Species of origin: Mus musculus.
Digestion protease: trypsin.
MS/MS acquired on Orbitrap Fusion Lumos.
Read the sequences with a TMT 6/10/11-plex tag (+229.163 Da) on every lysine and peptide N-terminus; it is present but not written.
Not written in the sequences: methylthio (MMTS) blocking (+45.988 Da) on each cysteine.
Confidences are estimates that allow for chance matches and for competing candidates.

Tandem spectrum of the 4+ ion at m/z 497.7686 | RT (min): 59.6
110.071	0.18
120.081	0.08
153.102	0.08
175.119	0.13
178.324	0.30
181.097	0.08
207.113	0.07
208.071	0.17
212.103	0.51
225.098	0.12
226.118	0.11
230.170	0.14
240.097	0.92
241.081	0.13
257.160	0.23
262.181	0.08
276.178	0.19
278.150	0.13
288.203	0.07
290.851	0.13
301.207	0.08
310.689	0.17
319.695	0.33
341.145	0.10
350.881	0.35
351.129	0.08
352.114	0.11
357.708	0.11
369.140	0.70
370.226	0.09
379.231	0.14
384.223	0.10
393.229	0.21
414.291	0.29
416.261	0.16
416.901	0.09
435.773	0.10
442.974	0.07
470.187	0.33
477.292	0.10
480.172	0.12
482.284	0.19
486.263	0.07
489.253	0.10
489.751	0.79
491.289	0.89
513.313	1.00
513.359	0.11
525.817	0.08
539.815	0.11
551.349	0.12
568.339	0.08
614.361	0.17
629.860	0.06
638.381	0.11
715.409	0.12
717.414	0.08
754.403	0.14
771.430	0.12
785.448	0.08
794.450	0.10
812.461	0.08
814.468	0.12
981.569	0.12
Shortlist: {"ALHSFIT[Phospho]PPTTPQLR": 0.99}
Modified residues: phosphorylation on T7
Mass error: -2.1 ppm
Share of listed intensity explained: 44%
From protein: Kinase suppressor of Ras 1 (Ksr1, Q61097)
Matched peaks:
ion	m/z
y4	513.31
b7-H3PO4^2	491.29
b4^2	319.70
b2	414.29
y4^2	257.16
b5^2	393.23
b3^2	276.18
H immonium	110.07
y5	614.36
b4-H2O^2	310.69
y3	416.26
cleaved tag	230.17
y1	175.12
b3	551.35
b7-H3PO4	981.57
int HS	225.10
y6	715.41
b8-H3PO4^2	539.82
int PQ	226.12
b4	638.38
b5-H2O^2	384.22
y7-H2O	794.45
F immonium	120.08
y7	812.46
b1	301.21
b5	785.45
y2	288.20